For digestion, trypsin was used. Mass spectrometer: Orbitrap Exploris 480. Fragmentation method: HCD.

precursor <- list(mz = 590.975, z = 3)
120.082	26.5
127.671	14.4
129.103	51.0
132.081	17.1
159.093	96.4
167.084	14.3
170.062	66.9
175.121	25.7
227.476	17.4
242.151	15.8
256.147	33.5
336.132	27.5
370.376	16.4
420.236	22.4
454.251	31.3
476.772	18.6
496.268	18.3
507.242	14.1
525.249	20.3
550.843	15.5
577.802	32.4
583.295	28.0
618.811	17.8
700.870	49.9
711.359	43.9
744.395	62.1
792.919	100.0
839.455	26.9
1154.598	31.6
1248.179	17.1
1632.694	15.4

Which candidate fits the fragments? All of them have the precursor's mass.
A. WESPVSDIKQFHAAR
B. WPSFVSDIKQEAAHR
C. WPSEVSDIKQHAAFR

B - WPSFVSDIKQEAAHR. Matched b and y ions: 3 for A, 12 for B and 4 for C.

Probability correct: 0.99
Ions assigned:
y1 175.121
y4 454.251
y5 583.295
y6 711.359
y7 839.455
y7^2 420.236
y8^2 476.772
y10 1154.598
y10^2 577.802
y12^2 700.870
y13^2 744.395
y14^2 792.919
a2 256.147
immonium F 120.082
immonium W 159.093